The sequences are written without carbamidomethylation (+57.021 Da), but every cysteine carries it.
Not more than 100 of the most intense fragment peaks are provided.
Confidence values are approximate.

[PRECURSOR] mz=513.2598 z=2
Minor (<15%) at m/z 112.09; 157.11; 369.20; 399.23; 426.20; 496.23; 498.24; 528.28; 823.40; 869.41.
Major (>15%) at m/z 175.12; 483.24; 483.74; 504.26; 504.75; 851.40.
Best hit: RLEEEGHR (confident)
Modifications: none | Formula: C41H68N16O15 | Share of listed intensity explained: 87% | Backbone bonds with an ion: 5 of 7 | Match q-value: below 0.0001 | From protein: Glutamate-pyruvate aminotransferase AlaA (alaA, Q88LQ7) | Protein's organism: Pseudomonas putida | Precursor neutral mass: 1024.505 Da
Ion assignments: [(175.12, "y1"), (369.20, "y3"), (498.24, "y4"), (869.41, "y7"), (399.23, "b3"), (528.28, "b4"), (851.40, "b7"), (426.20, "b7++"), (157.11, "y1-H2O"), (823.40, "a7"), (504.26, "p-H2O++"), (504.75, "p-NH3++"), (112.09, "Imm-R-NH3")]

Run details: The sample is from Pseudomonas putida KT2440. Sample conditions: strain: PaW85 (KT2440 isogenic); material: whole cells; genotype: rluA deletion; medium: M9 glucose + casamino acids; time: mid-log phase. The digesting enzyme was trypsin. Run on LTQ Orbitrap XL.